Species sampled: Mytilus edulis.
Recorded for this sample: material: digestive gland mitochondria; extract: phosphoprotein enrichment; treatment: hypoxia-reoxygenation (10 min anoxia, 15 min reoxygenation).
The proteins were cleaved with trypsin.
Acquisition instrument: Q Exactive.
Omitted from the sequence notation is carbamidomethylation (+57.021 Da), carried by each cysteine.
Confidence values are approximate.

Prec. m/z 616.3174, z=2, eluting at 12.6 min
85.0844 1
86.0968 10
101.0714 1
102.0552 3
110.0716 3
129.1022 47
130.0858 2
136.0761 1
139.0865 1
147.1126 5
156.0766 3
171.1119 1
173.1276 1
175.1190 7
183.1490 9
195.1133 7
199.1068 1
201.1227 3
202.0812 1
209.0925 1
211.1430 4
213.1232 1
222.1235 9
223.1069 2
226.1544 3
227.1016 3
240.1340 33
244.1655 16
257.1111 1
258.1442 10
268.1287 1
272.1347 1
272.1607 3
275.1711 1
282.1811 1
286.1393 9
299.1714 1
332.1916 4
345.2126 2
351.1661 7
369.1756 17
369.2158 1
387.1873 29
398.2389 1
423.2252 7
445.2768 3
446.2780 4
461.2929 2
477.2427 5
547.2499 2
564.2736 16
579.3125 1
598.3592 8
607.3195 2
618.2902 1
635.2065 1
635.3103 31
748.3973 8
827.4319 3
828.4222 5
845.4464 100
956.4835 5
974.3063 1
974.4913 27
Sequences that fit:
* EKEPIASSTNR, 99%
PTMs: none | Formula: C50H86N16O20 | Precursor mass error: -0.1 ppm | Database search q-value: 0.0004 | Species: Mytilus edulis | Residues whose order the peaks leave open: E1-K2, S8-N10
Fragment annotation:
Imm-L/I: 86.0968
a(1): 102.0552
y(1): 175.1190
internal PI-CO: 183.1490
internal EP-CO: 199.1068
internal EP-H2O: 209.0925
internal PI: 211.1430
internal EP: 227.1016
b(2)-H2O: 240.1340
b(2): 258.1442
y(2)-NH3: 272.1347
internal IAS: 272.1607
internal PIA: 282.1811
b(3)-H2O: 369.1756
internal PIAS: 369.2158
b(3): 387.1873
y(8)²⁺: 423.2252
y(4): 477.2427
y(5)-NH3: 547.2499
y(5): 564.2736
b(5)-H2O: 579.3125
y(6)-NH3: 618.2902
y(6): 635.3103
y(7): 748.3973
y(8)-H2O: 827.4319
y(8)-NH3: 828.4222
y(8): 845.4464
y(9)-H2O: 956.4835
y(9): 974.4913